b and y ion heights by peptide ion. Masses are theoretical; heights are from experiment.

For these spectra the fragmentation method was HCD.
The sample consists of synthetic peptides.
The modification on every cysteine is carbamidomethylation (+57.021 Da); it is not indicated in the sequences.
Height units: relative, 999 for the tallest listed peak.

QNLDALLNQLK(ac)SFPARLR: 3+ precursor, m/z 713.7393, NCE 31
175.119	60	y1
243.109	110	b2
356.193	50	b3
423.751	20	y7^2
508.804	30	y8^2
565.346	50	y9^2
629.375	70	y10^2
686.396	480	y11^2
742.938	879	y12^2
768.425	10	b7
799.480	629	y13^2
834.999	709	y14^2
846.494	10	y7
892.513	999	y15^2
949.055	549	y16^2
1006.076	160	y17^2

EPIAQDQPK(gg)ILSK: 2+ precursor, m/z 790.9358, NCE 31
147.113	160	y1
227.103	110	b2
234.145	420	y2
340.187	130	b3
347.229	390	y3
400.255	30	y6^2
411.224	90	b4
460.313	180	y4
585.828	50	y9^2
621.346	90	y10^2
654.309	40	b6
677.888	50	y11^2
702.451	70	y5
726.414	330	y12^2
799.504	999	y6
927.562	190	y7
1042.589	609	y8
1121.559	30	b9
1170.648	290	y9
1241.685	370	y10
1354.769	100	y11

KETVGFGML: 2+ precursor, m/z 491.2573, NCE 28
132.102	919	y1
258.145	60	b2
263.142	220	y2
320.164	60	y3
331.679	30	b6^2
359.193	60	b3
360.190	100	b7^2
458.261	110	b4
515.282	70	b5
524.254	40	y5
623.322	30	y6
662.351	190	b6
719.372	999	b7
850.413	849	b8

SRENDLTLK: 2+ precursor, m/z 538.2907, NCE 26
147.113	639	y1
244.140	20	b2
260.197	480	y2
361.245	160	y3
408.696	170	b7^2
465.238	20	b8^2
474.329	689	y4
487.226	20	b4
494.775	20	y8^2
589.356	20	y5
602.253	999	b5
715.337	300	b6
816.385	939	b7
832.441	100	y7
929.469	969	b8

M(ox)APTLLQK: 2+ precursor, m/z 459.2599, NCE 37
147.113	642	y1
219.080	714	b2
275.171	749	y2
316.133	24	b3
350.224	357	y6^2
388.255	833	y3
417.180	59	b4
501.340	500	y4
530.264	48	b5
602.387	559	y5
699.440	999	y6
770.477	107	y7

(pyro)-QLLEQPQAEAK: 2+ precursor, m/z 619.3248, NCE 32
147.113	90	y1
218.150	100	y2
225.123	20	b2
322.174	60	y6^2
338.207	250	b3
347.193	50	y3
418.230	120	y4
467.250	100	b4
546.288	40	y5
595.309	10	b5
643.341	999	y6
771.400	100	y7
900.442	100	y8

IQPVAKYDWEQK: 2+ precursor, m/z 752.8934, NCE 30
147.113	70	y1
242.150	350	b2
275.171	80	y2
534.261	30	y8^2
590.293	140	y4
632.322	999	y10^2
705.320	60	y5
868.384	120	y6
996.479	90	y7
1067.516	190	y8
1166.584	50	y9
1263.637	779	y10

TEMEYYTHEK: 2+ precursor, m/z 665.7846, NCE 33
147.113	40	y1
231.098	999	b2
276.155	70	y2
362.138	120	b3
413.214	250	y3
420.698	20	y6^2
485.219	10	y7^2
491.181	70	b4
514.262	240	y4
550.740	130	y8^2
615.261	20	y9^2
654.244	10	b5
677.325	280	y5
840.389	470	y6
969.431	360	y7
1100.472	529	y8
1229.514	20	y9

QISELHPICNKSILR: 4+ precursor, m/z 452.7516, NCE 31
175.119	130	y1
242.150	30	b2
288.203	120	y2
308.711	30	y5^2
365.732	10	y6^2
367.546	110	y9^3
401.287	160	y3
413.233	150	y10^3
445.747	130	y7^2
450.927	70	y11^3
458.225	30	b4
488.319	480	y4
493.942	30	y12^3
502.289	80	y8^2
522.952	400	y13^3
545.296	20	b14^3
550.816	999	y9^2
616.414	50	y5
619.345	150	y10^2
675.887	30	y11^2
730.457	60	y6
740.409	20	y12^2
783.925	30	y13^2
890.488	110	y7
1003.572	30	y8
1100.625	50	y9

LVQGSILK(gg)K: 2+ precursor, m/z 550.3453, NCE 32
147.113	160	y1
213.160	440	b2
341.218	50	b3
389.251	589	y2
398.240	70	b4
444.269	80	y7^2
493.803	80	y8^2
502.335	390	y3
615.419	120	y4
702.451	260	y5
759.472	999	y6
887.531	460	y7
986.599	110	y8

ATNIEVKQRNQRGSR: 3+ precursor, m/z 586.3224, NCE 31
173.092	218	b2
175.119	104	y1
287.135	354	b3
319.172	62	y3
359.191	62	y6^2
400.219	125	b4
437.242	52	y7^2
501.271	73	y8^2
565.318	125	y9^2
614.853	510	y10^2
679.374	999	y11^2
735.916	416	y12^2
791.924	135	b14^2
792.938	936	y13^2
843.461	94	y14^2